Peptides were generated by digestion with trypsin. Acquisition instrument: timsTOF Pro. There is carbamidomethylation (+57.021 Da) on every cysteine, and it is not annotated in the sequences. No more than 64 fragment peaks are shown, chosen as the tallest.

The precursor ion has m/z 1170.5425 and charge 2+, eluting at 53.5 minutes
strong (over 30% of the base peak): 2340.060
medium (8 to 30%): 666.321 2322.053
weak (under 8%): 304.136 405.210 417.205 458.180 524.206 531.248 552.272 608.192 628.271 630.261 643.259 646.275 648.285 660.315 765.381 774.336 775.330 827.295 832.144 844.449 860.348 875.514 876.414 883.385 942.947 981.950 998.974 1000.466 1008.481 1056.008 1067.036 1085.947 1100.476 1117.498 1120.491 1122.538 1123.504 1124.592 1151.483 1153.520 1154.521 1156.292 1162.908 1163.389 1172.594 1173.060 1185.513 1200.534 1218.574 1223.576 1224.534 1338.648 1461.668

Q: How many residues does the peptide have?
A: Length: 20 residues.

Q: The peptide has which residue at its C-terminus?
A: R (arginine).

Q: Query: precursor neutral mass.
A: Neutral mass: 2339.070 Da; formula: (m/z − 1.00728) × 2.

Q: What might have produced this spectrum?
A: DDINTSQTEITNENVNFETR (high, 90%)

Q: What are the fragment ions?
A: y3 (405.210) | b4 (458.180) | y4 (552.272) | b6 (646.275) | y11-NH3(2+) (660.315) | y5 (666.321) | y6 (765.381) | b7 (774.336) | y17(2+) (998.974) | y8 (1008.481) | b10-NH3 (1100.476) | b10 (1117.498) | y9 (1122.538) | b11-H2O (1200.534) | y10 (1223.576) | prec (2340.060)

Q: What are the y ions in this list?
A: y3, y4, y5, y6, y8, y9, y10 and y17.

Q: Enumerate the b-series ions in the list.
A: b4, b6, b7 and b10.

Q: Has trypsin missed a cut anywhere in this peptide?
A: There are none.

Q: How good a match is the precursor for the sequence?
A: The expected m/z is 1170.5329, making the error +8.2 ppm.